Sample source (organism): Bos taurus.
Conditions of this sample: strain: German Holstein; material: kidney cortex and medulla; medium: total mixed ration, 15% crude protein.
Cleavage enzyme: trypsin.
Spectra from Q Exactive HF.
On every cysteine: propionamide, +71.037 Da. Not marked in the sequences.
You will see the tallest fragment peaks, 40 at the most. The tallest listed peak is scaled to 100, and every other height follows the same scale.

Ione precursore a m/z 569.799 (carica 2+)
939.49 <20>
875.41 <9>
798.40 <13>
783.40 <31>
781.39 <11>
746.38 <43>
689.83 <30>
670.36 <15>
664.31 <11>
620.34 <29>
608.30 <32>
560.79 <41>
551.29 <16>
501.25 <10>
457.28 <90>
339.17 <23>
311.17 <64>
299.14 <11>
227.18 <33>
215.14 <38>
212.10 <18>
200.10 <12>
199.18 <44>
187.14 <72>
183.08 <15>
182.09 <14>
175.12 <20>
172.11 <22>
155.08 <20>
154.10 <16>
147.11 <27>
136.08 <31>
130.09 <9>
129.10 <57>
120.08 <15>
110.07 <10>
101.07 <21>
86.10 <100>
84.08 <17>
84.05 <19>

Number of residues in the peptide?
Peptide length = 10 residues.

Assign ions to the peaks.
147.11: y1 +K, 457.28: y4 +PNV, 620.34: y5 +Y, 783.40: y6 +Y, 939.49: y8 +GV, 200.10: b2 +QA, 129.10: y1-H2O, 130.09: y1-NH3, 182.09: b2-H2O, 183.08: b2-NH3, 339.17: b4-NH3, 501.25: b5-H2O, 664.31: b6-H2O, 875.41: b8-H2O, 101.07: a1, 172.11: a2, 560.79: precursor-H2O 2+, 311.17: int PNV, 84.05: Imm-Q-NH3, 84.08: Imm-K-NH3, 136.08: Imm-Y

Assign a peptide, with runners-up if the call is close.
QAGVYYPNVK 0.99

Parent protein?
5'-nucleotidase (LOC534181, A0A3Q1MUV7), residues 242 to 251; the same sequence is also encoded elsewhere (other genes: 1).

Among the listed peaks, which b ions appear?
b2.

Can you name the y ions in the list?
y1, y4, y5, y6 and y8.

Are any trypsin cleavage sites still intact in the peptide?
No missed cleavages.